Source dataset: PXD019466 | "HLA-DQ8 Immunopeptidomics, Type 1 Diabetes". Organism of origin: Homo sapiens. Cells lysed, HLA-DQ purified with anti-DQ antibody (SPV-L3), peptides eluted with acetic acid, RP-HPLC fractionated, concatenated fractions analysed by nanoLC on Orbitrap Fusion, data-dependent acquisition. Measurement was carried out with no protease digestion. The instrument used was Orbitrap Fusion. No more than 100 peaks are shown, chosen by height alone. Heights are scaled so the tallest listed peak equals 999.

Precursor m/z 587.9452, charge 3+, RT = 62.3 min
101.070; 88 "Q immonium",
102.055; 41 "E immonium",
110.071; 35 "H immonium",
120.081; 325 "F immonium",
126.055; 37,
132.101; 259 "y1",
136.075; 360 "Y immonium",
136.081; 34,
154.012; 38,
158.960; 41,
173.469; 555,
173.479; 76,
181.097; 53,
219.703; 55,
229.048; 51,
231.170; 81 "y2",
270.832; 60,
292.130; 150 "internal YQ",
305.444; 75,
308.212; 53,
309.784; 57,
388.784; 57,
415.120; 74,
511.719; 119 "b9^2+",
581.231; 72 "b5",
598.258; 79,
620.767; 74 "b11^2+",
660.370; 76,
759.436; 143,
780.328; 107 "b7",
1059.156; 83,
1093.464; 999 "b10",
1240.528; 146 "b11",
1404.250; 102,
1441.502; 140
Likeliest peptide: AQHDEAQQNAFYQVL
Match probability: 99%
Competing matches: nothing close
Modifications: none | Calculated monoisotopic mass: 1760.8118 Da | Mass error: +1.1 ppm | Matched intensity: 60% | Stretches of unproven order: A1-E5, A6-Q7, Q8-N9, Y12-Q13